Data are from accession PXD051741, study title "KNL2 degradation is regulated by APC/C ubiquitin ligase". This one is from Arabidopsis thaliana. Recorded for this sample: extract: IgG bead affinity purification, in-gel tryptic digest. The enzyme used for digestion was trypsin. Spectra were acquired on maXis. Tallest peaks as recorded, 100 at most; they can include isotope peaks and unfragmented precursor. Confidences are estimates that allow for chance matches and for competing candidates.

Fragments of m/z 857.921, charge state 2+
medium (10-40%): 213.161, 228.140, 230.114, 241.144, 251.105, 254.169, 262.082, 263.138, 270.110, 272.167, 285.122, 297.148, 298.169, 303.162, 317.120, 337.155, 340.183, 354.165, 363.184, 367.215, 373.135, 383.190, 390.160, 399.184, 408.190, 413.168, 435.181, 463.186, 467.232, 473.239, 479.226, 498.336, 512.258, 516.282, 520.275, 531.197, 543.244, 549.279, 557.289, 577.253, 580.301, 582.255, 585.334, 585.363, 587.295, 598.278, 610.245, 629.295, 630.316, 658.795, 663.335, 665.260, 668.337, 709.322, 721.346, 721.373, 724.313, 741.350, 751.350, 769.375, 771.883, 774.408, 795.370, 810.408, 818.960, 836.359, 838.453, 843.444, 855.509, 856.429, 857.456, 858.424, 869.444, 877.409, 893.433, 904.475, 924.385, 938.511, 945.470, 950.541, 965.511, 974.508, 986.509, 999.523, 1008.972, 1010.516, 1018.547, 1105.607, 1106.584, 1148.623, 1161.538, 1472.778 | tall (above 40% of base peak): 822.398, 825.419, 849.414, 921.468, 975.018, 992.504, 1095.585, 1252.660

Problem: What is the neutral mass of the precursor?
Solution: Neutral mass: 1713.827 Da; formula: (m/z − 1.00728) × 2.

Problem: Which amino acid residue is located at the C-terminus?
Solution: Lysine, written K.

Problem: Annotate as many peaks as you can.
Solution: y(3) at 408.190, b(4) at 463.186, y(4) at 479.226, a(5) at 582.255, b(5) at 610.245, y(6) at 721.346, y(7) at 822.398, precursor-NH3(2+) at 849.414, b(8) at 893.433, y(8) at 921.468, y(9)-H2O at 974.508, y(9) at 992.504, y(10) at 1105.607, y(11) at 1252.660

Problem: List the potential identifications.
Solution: EDAFFLAVTELAC(cam)TK - secure, 98%